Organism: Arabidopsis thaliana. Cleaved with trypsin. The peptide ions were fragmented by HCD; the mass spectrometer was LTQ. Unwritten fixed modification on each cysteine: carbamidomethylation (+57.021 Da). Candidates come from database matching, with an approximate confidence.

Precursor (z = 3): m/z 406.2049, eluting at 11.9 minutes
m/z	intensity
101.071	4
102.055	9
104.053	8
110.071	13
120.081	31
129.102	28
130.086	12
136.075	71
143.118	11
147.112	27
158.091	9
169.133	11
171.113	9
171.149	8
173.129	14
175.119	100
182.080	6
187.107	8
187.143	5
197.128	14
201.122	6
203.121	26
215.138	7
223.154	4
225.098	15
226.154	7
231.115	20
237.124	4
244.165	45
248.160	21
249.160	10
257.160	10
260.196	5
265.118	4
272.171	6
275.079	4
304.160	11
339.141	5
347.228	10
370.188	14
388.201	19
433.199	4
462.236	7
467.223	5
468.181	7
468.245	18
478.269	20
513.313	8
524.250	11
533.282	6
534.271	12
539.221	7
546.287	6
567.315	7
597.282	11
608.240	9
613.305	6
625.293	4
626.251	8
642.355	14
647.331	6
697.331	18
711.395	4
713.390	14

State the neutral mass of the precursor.
Result 1215.593 Da; calc: (m/z − 1.00728) × 3.

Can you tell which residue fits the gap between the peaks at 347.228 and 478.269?
Observed difference: 131.041. Matching residue: methionine (M). Residue mass: 131.040.

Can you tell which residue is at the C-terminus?
Lysine, symbol K.

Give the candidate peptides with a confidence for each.
SHGGEASIMVTK
How sure: 0.99

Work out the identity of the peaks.
y1-H2O: 129.102
y1: 147.112
y2: 248.160
y4: 478.269
y9++: 468.245
b2: 225.098
H immonium: 110.071
y1-NH3: 130.086
y3: 347.228
b7-H2O: 608.240
E immonium: 102.055
b7: 626.251
M immonium: 104.053
b6: 539.221
b5: 468.181
b4: 339.141

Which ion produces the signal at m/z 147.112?
m/z 147.112 is y1: the last residue (K), charge 1+.

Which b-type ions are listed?
b2, b4, b5, b6 and b7.

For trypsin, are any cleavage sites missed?
No site was missed.

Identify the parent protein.
Mannose-1-phosphate guanylyltransferase 1 (CYT1, O22287), residues 127 to 138.